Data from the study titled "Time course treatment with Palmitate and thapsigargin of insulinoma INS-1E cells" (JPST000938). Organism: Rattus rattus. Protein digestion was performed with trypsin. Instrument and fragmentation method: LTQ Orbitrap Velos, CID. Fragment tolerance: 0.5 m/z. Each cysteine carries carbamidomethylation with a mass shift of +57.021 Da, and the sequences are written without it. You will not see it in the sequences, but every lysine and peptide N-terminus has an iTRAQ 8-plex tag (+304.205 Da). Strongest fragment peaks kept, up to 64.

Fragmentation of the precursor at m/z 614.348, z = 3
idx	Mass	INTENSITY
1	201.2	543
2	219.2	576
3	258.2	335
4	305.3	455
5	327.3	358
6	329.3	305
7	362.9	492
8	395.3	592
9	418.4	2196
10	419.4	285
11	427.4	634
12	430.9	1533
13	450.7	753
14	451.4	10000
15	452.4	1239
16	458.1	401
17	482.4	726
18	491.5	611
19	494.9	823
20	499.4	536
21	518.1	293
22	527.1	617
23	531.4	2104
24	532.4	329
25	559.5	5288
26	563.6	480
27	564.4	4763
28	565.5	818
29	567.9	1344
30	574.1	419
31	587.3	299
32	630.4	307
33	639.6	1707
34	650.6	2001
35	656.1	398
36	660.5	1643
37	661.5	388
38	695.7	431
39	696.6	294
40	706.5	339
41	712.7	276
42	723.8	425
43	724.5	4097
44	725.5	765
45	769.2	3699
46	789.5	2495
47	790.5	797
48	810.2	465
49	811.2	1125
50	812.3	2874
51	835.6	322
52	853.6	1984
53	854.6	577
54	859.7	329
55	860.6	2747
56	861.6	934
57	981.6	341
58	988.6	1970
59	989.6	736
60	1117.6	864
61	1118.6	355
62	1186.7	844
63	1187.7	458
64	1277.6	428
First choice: LLEEAQECLK
Estimated confidence: 99%
Intensity explained: 72%
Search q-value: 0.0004
Source protein: Centromere/kinetochore protein zw10 homolog (Zw10, Q4V8C2)
Location: 137-146
Neutral mass: 1840.022 Da
Peak assignments: 362.9 = y3^2 | 418.4 = b1 | 419.4 = b1 isotope | 427.4 = y4^2 | 430.9 = b5^2 | 451.4 = y1 | 452.4 = y1 isotope | 491.5 = y5^2 | 494.9 = b6^2 | 527.1 = y6^2 | 531.4 = b2 | 532.4 = b2 isotope | 559.5 = b7^2 | 564.4 = y2 | 565.5 = y2 isotope | 630.4 = b8-18^2 | 639.6 = b8^2 | 656.1 = y8^2 | 660.5 = b3 | 661.5 = b3 isotope | 706.5 = y3-18 | 712.7 = y9^2 | 724.5 = y3 | 725.5 = y3 isotope | 789.5 = b4 | 790.5 = b4 isotope | 835.6 = y4-18 | 853.6 = y4 | 854.6 = y4 isotope | 860.6 = b5 | 861.6 = b5 isotope | 981.6 = y5 | 988.6 = b6 | 989.6 = b6 isotope | 1117.6 = b7 | 1118.6 = b7 isotope | 1277.6 = b8